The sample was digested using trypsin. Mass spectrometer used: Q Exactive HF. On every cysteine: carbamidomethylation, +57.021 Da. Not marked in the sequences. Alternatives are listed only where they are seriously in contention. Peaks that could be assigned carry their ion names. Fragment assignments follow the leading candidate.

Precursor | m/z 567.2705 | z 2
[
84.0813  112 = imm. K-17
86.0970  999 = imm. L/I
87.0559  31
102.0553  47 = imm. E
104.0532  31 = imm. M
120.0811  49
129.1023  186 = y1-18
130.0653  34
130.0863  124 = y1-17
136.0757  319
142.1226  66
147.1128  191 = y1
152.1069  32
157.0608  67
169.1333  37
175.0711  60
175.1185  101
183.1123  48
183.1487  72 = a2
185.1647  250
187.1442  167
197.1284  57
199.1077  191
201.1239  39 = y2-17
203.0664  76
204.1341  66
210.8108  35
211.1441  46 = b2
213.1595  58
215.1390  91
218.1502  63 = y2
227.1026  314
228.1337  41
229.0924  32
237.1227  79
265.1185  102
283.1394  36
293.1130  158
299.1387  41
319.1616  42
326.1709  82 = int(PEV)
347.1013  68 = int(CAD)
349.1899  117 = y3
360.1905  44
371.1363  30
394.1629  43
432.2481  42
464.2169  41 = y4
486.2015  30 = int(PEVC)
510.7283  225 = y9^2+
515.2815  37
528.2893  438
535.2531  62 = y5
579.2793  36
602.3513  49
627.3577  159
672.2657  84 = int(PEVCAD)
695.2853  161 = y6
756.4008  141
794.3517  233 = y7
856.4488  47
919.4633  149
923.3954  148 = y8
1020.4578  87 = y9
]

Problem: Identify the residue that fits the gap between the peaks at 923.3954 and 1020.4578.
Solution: Observed difference: 97.0624. Matching residue: proline (P). Residue mass: 97.0528.

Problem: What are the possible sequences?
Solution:
* IPEVCADMAK (99%)